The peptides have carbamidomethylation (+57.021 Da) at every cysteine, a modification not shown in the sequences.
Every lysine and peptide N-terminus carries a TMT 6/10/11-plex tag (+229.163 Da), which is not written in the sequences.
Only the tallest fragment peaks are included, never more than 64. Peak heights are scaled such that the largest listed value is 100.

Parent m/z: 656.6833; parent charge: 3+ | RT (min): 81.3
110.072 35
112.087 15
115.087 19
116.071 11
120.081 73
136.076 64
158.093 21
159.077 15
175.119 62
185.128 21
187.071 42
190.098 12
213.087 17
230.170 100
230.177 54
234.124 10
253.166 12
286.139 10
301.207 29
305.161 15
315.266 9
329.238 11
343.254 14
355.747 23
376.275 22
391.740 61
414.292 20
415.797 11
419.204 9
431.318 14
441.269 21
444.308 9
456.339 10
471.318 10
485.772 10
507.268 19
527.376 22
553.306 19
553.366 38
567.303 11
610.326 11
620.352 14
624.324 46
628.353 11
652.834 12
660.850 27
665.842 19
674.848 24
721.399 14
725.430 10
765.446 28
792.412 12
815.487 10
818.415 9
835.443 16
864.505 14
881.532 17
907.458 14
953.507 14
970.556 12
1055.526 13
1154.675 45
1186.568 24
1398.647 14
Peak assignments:
mz,ion
112.087,imm(R-NH3)
120.081,imm(F)
136.076,imm(Y)
158.093,y1-NH3
175.119,y1
185.128,internal-LA
213.087,internal-PD
230.170,whole tag
301.207,b1
305.161,y2-NH3
391.740,b5(2+)
414.292,b2
419.204,y3-NH3
485.772,b7(2+)
507.268,y4
553.366,b3-NH3
567.303,b8(2+)
620.352,y5
624.324,b9(2+)
665.842,b10-H2O(2+)
674.848,b10(2+)
721.399,y6
765.446,b5-NH3
818.415,y7-NH3
835.443,y7
953.507,b7-NH3
1055.526,y9
1186.568,y10
1398.647,y12
Candidate peptides:
* ALRPDMGYNTLANFR, 99%
Modifications: only the fixed ones
Molecular formula: C84[13C]4H139N24[15N]O24S
Theoretical neutral mass: 1967.0250 Da
Mass error: +1.6 ppm
Cleavages seen: 11 of 14
Neutral mass: 1967.028 Da
Order not fixed by the main ion series: P4-D5, A12-F14

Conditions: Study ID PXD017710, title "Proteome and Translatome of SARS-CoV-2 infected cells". Taxon: Homo sapiens. Conditions of this sample: run type: fraction series; material: cells; fraction: 7. Proteolysis: trypsin. Spectra were recorded on Q Exactive HF using HCD fragmentation.